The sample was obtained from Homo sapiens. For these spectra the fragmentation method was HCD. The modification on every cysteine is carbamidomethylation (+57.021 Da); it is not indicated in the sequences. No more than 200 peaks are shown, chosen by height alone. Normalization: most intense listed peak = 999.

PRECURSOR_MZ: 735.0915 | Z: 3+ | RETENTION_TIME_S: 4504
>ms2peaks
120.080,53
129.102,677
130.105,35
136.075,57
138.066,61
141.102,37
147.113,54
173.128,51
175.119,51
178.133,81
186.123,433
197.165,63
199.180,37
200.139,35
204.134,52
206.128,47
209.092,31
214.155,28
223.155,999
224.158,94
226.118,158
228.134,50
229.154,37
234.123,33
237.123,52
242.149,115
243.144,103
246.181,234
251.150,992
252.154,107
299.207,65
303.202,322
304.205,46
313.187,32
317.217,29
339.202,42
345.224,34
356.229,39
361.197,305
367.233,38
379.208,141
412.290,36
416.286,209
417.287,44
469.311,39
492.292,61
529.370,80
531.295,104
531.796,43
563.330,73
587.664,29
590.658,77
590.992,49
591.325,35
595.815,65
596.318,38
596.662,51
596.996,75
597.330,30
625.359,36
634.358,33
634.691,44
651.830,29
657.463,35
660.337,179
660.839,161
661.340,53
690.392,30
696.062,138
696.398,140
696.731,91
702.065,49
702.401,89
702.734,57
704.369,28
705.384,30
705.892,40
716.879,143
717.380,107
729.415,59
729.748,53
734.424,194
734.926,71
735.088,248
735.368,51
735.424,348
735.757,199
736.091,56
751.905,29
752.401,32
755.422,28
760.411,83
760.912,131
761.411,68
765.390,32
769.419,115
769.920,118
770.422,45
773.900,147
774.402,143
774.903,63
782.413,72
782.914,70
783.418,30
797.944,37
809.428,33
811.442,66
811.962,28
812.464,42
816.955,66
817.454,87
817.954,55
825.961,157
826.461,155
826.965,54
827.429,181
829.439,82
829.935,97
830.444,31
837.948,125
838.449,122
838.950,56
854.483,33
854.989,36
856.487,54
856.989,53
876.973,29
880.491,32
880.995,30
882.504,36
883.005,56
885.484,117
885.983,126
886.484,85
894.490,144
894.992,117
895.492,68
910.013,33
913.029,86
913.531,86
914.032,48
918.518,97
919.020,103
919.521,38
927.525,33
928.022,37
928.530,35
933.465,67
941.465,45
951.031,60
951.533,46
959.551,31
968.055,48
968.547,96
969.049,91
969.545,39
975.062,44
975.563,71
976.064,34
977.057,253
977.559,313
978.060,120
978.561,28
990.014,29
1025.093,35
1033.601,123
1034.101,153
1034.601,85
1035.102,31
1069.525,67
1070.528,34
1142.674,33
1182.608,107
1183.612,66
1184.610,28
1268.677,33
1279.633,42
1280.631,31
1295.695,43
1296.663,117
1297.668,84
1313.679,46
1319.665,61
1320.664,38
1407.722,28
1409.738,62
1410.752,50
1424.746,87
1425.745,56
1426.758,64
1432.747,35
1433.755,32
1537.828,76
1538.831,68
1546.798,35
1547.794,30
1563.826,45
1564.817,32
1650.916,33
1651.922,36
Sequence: HLQLAIRNDEELNKLLGKV
ID confidence: very strong, 99%
Other contenders: none
PTMs: none | Calculated monoisotopic mass: 2202.2485 Da | Matched intensity: 59% | Backbone bonds with an ion: 14 of 18
Peak identities: 186.123 (internal GK); 200.139 (internal LN-CO); 214.155 (internal LQ-CO); 223.155 (a2); 224.158 (a2+i); 228.134 (internal LN); 229.154 (y2-NH3); 242.149 (internal LQ); 243.144 (internal NK); 246.181 (y2); 251.150 (b2); 252.154 (b2+i); 299.207 (internal LGK); 303.202 (y3); 304.205 (y3+i); 313.187 (internal QLA); 356.229 (internal LNK); 361.197 (b3-H2O); 379.208 (b3); 412.290 (internal KLLG); 416.286 (y4); 417.287 (y4+i); 469.311 (internal LNKL); 492.292 (b4); 529.370 (y5); 531.295 (b9^2); 531.796 (b9^2+i); 563.330 (b5); 595.815 (b10^2); 596.318 (b10^2+i); 651.830 (b11-NH3^2); 657.463 (y6); 660.337 (b11^2); 660.839 (b11^2+i); 661.340 (b11^2+2i); 716.879 (b12^2); 717.380 (b12^2+i); 729.415 (precursor-NH3^3); 729.748 (precursor-NH3^3+i); 735.088 (precursor^3); 735.424 (precursor^3+i); 735.757 (precursor^3+2i); 736.091 (precursor^3+3i); 755.422 (y13-H2O^2); 765.390 (b13-NH3^2); 773.900 (b13^2); 774.402 (b13^2+i); 774.903 (b13^2+2i); 811.962 (y14-H2O^2); 812.464 (y14-H2O^2+i); 829.439 (b14-NH3^2); 829.935 (b14-NH3^2+i); 830.444 (b14-NH3^2+2i); 837.948 (b14^2); 838.449 (b14^2+i); 838.950 (b14^2+2i); 856.487 (y15^2); 856.989 (y15^2+i); 885.484 (b15-H2O^2); 885.983 (b15-H2O^2+i); 886.484 (b15-H2O^2+2i); 894.490 (b15^2); 894.992 (b15^2+i); 895.492 (b15^2+2i); 913.029 (y16^2); 913.531 (y16^2+i); 914.032 (y16^2+2i); 951.031 (b16^2); 951.533 (b16^2+i); 968.055 (y17-H2O^2); 968.547 (y17-NH3^2); 969.049 (y17-NH3^2+i); 969.545 (y17-NH3^2+2i); 977.057 (y17^2); 977.559 (y17^2+i); 978.060 (y17^2+2i); 978.561 (y17^2+3i); 1025.093 (y18-NH3^2); 1033.601 (y18^2); 1034.101 (y18^2+i); 1034.601 (y18^2+2i); 1035.102 (y18^2+3i); 1142.674 (y10); 1319.665 (b11); 1320.664 (b11+i); 1432.747 (b12); 1433.755 (b12+i); 1546.798 (b13); 1547.794 (b13+i)